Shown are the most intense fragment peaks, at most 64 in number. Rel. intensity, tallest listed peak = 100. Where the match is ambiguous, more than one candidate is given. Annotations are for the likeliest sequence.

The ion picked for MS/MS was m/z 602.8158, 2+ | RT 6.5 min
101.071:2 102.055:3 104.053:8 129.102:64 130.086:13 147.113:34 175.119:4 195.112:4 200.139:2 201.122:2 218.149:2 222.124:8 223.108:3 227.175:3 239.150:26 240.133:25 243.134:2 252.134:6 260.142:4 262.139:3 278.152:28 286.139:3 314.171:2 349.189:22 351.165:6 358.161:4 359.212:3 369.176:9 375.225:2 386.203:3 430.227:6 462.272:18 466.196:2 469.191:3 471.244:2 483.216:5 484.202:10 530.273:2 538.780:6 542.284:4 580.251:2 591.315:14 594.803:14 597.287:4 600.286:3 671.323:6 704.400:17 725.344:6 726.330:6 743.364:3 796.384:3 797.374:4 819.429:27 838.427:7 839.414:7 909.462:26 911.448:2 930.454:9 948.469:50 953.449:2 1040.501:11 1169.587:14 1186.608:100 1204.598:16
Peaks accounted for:
| m/z | ion |
|---|---|
| 101.07 | a1+ |
| 102.06 | imm E |
| 104.05 | imm M |
| 129.10 | y1-H2O+ |
| 130.09 | y1-NH3+ |
| 147.11 | y1+ |
| 239.15 | b2-H2O+ |
| 240.13 | b2-NH3+ |
| 243.13 | internal LE |
| 260.14 | y2-H2O+ |
| 278.15 | y2+ |
| 314.17 | internal ELA |
| 349.19 | y3+ |
| 358.16 | internal EDL |
| 369.18 | b3-NH3+ |
| 386.20 | b3+ |
| 462.27 | y4+ |
| 471.24 | internal DLEL |
| 483.22 | b4-H2O+ |
| 484.20 | b4-NH3+ |
| 530.27 | y9-NH3++ |
| 538.78 | y9++ |
| 591.32 | y5+ |
| 597.29 | b5-NH3+ |
| 704.40 | y6+ |
| 725.34 | b6-H2O+ |
| 726.33 | b6-NH3+ |
| 819.43 | y7+ |
| 838.43 | b7-H2O+ |
| 839.41 | b7-NH3+ |
| 909.46 | b8-H2O+ |
| 930.45 | y8-H2O+ |
| 948.47 | y8+ |
| 1040.50 | b9-H2O+ |
First choice: QKEDLELAMK
How sure: 0.99
Formula: C51H89N13O18S; Intensity explained: 67%; Backbone bonds with an ion: 9 of 9; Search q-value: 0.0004; Observed mass: 1203.617 Da; Stretches of unproven order: none

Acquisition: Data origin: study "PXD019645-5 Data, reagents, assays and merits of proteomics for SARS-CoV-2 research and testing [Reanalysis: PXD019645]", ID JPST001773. The enzyme used for digestion was trypsin. Measured on Orbitrap Fusion Lumos.